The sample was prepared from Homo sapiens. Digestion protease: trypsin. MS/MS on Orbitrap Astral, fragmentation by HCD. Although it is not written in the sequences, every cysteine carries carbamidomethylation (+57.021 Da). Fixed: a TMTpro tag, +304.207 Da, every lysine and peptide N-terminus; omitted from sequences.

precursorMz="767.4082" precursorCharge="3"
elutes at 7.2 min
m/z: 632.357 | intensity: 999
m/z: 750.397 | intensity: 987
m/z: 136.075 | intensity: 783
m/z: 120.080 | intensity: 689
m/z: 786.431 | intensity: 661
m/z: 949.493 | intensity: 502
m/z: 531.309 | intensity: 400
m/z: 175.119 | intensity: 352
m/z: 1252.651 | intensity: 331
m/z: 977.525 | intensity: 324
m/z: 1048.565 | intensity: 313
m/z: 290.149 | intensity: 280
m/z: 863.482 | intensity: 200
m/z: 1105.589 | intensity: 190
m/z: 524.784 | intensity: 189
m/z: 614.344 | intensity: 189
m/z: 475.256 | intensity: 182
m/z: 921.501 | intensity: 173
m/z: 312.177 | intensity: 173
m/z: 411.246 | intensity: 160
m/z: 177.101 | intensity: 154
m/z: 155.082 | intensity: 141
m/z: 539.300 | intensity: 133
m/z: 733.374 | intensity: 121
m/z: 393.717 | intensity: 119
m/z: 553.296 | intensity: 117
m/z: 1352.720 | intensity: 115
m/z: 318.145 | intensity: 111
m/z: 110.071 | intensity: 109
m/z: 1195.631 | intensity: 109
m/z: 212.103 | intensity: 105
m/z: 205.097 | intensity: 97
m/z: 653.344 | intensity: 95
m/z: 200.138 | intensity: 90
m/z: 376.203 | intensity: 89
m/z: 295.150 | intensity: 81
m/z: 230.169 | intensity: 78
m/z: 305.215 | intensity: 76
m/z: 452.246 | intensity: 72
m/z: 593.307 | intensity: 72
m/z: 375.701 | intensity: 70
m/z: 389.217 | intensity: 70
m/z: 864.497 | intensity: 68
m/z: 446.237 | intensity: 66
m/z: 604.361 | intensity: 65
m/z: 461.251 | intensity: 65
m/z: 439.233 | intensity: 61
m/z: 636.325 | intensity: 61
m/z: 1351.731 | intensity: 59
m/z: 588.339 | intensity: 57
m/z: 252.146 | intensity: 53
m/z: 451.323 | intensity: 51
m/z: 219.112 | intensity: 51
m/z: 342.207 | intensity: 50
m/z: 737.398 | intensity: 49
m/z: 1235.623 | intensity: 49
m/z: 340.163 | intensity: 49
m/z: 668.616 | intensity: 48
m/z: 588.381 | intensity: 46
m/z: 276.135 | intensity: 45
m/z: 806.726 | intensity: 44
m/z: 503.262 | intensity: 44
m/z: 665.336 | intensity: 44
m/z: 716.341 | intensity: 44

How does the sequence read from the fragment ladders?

The neutral mass is 2299.203 Da for the 3+ precursor at m/z 767.4082.

With water plus a proton (19.018) as the starting point, the y ladder from the C-terminus reads:
y1 175.119: +156.101 = R
y2 312.177: +137.058 = H
y3 411.246: +99.069 = V
y4 539.300: +128.054 = Q
y5 653.344: +114.044 = N
y6 750.397: +97.053 = P
y7 863.482: +113.085 = L/I
y8 977.525: +114.043 = N
y10 1195.631: +218.106 = perhaps A + F (order unknown)
y? 1351.731: +156.100 = perhaps R, or G + V (order unknown)
Intact peptide (MH+) less the final y ion: 948.48 = an open gap

Series: b; read from: N-terminus; start: a proton (1.007):
b2 531.309: +530.302 = perhaps E + P, after taking off the terminal +304.21 (order unknown)
b3 632.357: +101.048 = T
b5 786.431: +154.074 = perhaps G + P (order unknown)
b6 949.493: +163.062 = Y
b7 1048.565: +99.072 = V
b8 1105.589: +57.024 = G
b9 1252.651: +147.062 = F

Joining the ladders at b 1252.651 and y 977.525: 71.04 = A

Sequence with mass gaps: (530.302 Da)T(154.074 Da)YVGFANLPNQVHR. Each L may be isoleucine.

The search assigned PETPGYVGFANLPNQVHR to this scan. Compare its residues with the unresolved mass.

Gap 530.302 -> [+304.2071]-PE (530.303)
Gap 154.074 -> PG (154.074)
Calculated mass 2299.203 Da; observed 2299.203 Da.

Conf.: 99%
Fragment ions: [(632.357, "b3"), (750.397, "y6"), (136.075, "Y immonium"), (120.080, "F immonium"), (786.431, "b5"), (949.493, "b6"), (531.309, "b2"), (175.119, "y1"), (1252.651, "b9"), (977.525, "y8"), (1048.565, "b7"), (863.482, "y7"), (1105.589, "b8"), (524.784, "y9^2+"), (614.344, "b3-H2O"), (921.501, "a6"), (312.177, "y2"), (411.246, "y3"), (177.101, "GF-CO internal"), (155.082, "PG internal"), (539.300, "y4"), (733.374, "y6-NH3"), (318.145, "PGY internal"), (110.071, "H immonium"), (1195.631, "y10"), (212.103, "PN internal"), (205.097, "GF internal"), (653.344, "y5"), (295.150, "y2-NH3"), (305.215, "whole tag"), (375.701, "y6^2+"), (446.237, "FANL internal"), (604.361, "a3"), (636.325, "y5-NH3"), (1351.731, "y12"), (219.112, "FA internal"), (1235.623, "y11-NH3"), (340.163, "PNQ internal"), (276.135, "GFA internal")]